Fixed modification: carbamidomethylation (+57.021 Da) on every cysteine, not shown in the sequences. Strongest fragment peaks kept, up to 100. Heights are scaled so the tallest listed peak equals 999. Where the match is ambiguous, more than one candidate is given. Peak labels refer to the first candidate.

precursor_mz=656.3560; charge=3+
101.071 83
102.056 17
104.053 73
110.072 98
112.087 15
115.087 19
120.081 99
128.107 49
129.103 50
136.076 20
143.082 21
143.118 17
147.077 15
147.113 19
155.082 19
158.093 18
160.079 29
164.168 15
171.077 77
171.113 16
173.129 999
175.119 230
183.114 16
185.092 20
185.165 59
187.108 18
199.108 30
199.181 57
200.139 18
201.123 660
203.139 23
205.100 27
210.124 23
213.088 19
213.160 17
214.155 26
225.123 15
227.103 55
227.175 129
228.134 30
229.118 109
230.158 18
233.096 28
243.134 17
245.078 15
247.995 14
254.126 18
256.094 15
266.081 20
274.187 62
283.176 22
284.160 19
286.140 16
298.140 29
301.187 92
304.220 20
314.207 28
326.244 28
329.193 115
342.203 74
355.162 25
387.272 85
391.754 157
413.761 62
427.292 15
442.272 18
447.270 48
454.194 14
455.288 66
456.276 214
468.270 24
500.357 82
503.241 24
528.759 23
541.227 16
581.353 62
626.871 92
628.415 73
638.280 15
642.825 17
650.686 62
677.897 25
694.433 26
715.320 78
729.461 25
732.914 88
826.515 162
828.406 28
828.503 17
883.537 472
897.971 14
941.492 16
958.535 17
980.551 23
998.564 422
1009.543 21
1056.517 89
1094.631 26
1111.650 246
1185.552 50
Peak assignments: y1 +R = 175.119, y3 +PG = 329.193, y7++ = 391.754, y8++ +E = 456.276, y11++ +LID = 626.871, y13++ +PD = 732.914, b2 +MT = 233.096, b4 +NR = 503.241, b6 +PD = 715.320, b7 +L = 828.406, b8 +I = 941.492, b9 +D = 1056.517, b9++ = 528.759, b10 +E = 1185.552, y1-NH3 = 158.093, y4-NH3 = 468.270, y5-NH3 = 581.353, y6-NH3 = 694.433, y8-H2O++ = 447.270, y9-NH3 = 1009.543, a2 = 205.100, prec-NH3+++ = 650.686, internal DLI = 342.203, immonium E = 102.056, immonium M = 104.053, immonium R-NH3 = 112.087
Ranking: {"MTNRPDLIDEALLRPGR": "99%"}
Theoretical neutral mass: 1966.0418 Da
Error: +2.2 ppm
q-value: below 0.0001
Measured neutral mass: 1966.046 Da
Peptide ends: one end was not made by the enzyme

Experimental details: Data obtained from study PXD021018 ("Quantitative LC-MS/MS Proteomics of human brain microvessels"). The sample was prepared from Homo sapiens. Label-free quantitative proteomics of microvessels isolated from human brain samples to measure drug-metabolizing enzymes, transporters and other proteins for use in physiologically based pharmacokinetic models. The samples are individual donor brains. Recorded for this sample: material: brain microvessels; extract: tryptic peptides (FASP). The proteins had been digested by trypsin. MS instrument: Q Exactive HF | fragmentation: HCD.